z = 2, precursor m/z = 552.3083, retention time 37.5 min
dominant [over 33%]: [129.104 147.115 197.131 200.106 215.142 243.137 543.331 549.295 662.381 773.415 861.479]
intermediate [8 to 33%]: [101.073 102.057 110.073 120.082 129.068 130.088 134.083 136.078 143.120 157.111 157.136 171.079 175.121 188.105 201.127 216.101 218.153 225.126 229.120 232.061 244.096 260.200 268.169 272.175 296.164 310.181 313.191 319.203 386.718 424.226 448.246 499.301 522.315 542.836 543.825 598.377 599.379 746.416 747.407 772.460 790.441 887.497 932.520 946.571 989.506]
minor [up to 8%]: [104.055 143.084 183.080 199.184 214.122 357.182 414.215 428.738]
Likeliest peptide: ELAQLTETAK [secure]
Calculated monoisotopic mass: 1102.5870 Da | Mass error: +13.6 ppm | Cleavages seen: 8 of 9 | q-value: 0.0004 | From protein: GTPase HflX (hflX, A0AAW9JRV4) | Protein's organism: Carnobacterium maltaromaticum | Order not fixed by the main ion series: E1-L2
Matched peaks:
- 101.073: imm Q
- 102.057: a1
- 129.104: y1-18
- 130.088: y1-17
- 147.115: y1
- 200.106: internal-AQ
- 201.127: y2-17
- 215.142: a2
- 218.153: y2
- 225.126: b2-18
- 243.137: b2
- 296.164: b3-18
- 313.191: internal-LAQ
- 319.203: y3
- 386.718: y7-18^2+
- 424.226: b4-18
- 448.246: y4
- 549.295: y5
- 662.381: y6
- 773.415: y7-17
- 790.441: y7
- 861.479: y8

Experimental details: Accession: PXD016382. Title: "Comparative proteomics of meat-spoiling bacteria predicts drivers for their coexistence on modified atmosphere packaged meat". The sample: material: bacterial cells; medium: meat simulation medium; time: exponential growth phase. Protease: trypsin. Mass spectrometer Q Exactive HF-X, fragmentation HCD.